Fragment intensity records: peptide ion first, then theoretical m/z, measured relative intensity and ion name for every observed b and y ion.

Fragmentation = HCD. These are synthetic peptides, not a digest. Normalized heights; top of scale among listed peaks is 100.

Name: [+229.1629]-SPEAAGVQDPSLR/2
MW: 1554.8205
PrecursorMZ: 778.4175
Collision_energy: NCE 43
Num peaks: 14
175.119 25 y1
288.203 4 y2
317.202 21 b1
375.235 2 y3
472.288 100 y4
543.298 11 b3
614.335 8 b4
685.372 5 b5
742.393 10 b6
841.462 2 b7
969.520 1 b8
1013.537 1 y10
1084.547 2 b9
1239.633 2 y12

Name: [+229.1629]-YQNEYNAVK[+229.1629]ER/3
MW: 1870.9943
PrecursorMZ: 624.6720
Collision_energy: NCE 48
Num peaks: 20
175.119 100 y1
304.162 15 y2
331.213 3 y3^2+
393.234 84 b1
416.266 5 y5^2+
473.288 4 y6^2+
521.292 75 b2
554.819 8 y7^2+
619.341 3 y8^2+
635.335 54 b3
661.419 8 y3
760.488 5 y4
764.378 51 b4
831.525 10 y5
927.441 11 b5
945.568 12 y6
1041.484 12 b6
1108.631 7 y7
1112.521 5 b7
1237.674 3 y8

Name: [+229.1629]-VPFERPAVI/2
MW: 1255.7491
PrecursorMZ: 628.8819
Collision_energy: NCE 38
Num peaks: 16
132.102 3 y1
231.170 11 y2
302.207 1 y3
329.239 100 b1
399.260 7 y4
426.291 2 b2
429.755 24 b5^2+
464.766 2 y8^2+
513.800 6 b7^2+
555.361 9 y5
563.335 10 b8^2+
573.360 10 b3
684.404 2 y6
702.402 8 b4
831.472 3 y7
928.525 87 y8

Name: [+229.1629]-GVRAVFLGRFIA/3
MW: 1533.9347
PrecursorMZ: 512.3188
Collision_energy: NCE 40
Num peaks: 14
203.139 13 y2
271.684 98 b3^2+
287.192 18 b1
356.737 22 b5^2+
386.260 60 b2
430.271 62 b6^2+
486.813 40 b7^2+
515.324 98 b8^2+
563.330 91 y5
624.882 24 y11^2+
676.414 89 y6
823.482 100 y7
922.551 36 y8
993.588 31 y9

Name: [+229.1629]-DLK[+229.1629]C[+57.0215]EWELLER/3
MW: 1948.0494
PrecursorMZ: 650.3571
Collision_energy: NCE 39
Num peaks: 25
175.119 100 y1
304.162 12 y2
345.197 56 b1
408.273 14 b3^2+
417.246 9 y3
458.281 14 b2
488.289 14 b4^2+
530.330 35 y4
552.810 63 b5^2+
645.849 41 b6^2+
659.372 13 y5
710.371 90 b7^2+
746.395 7 y9^2+
766.913 19 b8^2+
802.937 21 y10^2+
815.539 2 b3
823.455 3 b9^2+
845.452 31 y6
887.976 11 b10^2+
974.494 10 y7
1104.612 5 b5
1134.525 21 y8
1290.692 1 b6
1419.734 2 b7
1491.783 1 y9

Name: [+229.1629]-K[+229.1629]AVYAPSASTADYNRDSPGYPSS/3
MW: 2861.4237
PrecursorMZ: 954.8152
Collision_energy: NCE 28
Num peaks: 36
193.082 3 y2
290.135 100 y3
329.736 2 b2^2+
379.270 10 b3^2+
453.198 5 y4
460.802 17 b4^2+
496.321 48 b5^2+
544.847 3 b6^2+
587.428 2 b1
588.363 11 b7^2+
607.272 18 y6
623.882 19 b8^2+
667.398 16 b9^2+
694.304 3 y7
717.922 11 b10^2+
753.440 8 b11^2+
757.534 3 b3
810.953 20 b12^2+
892.485 4 b13^2+
936.406 6 y18^2+
965.432 2 y9
991.634 16 b5
1027.557 2 b15^2+
1079.475 3 y10
1085.071 13 b16^2+
1128.587 24 b17^2+
1175.719 1 b7
1205.624 13 b19^2+
1242.539 6 y11
1246.756 2 b8
1287.156 81 b20^2+
1357.566 5 y12
1428.603 3 y13
1529.650 3 y14
1616.682 3 y15
1871.804 2 y18

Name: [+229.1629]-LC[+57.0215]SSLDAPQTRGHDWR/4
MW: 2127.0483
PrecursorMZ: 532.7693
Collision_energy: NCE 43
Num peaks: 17
175.119 19 y1
343.254 23 b1
361.198 100 y2
384.860 3 y9^3+
464.231 2 y7^2+
476.225 2 y3
503.285 22 b2
528.260 4 y8^2+
576.786 13 y9^2+
590.317 16 b3
612.305 17 y10^2+
669.819 8 y11^2+
670.306 9 y5
677.349 24 b4
726.361 2 y12^2+
790.433 2 b5
905.460 6 b6

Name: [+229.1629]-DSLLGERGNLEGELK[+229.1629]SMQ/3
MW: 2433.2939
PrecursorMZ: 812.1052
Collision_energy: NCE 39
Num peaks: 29
147.076 46 y1
278.117 14 y2
345.197 100 b1
365.149 3 y3
432.229 55 b2
500.785 14 b7^2+
529.296 3 b8^2+
545.313 78 b3
586.317 12 b9^2+
642.859 8 b10^2+
658.397 66 b4
707.380 20 b11^2+
715.419 34 b5
722.407 24 y4
735.891 9 b12^2+
795.927 9 y12^2+
800.412 45 b13^2+
835.491 18 y5
844.461 32 b6
856.954 9 b14^2+
945.501 4 y15^2+
964.534 5 y6
1002.043 5 y16^2+
1021.555 26 y7
1045.559 19 y17^2+
1150.598 8 y8
1413.754 5 b11
1599.818 7 b13
1712.902 4 b14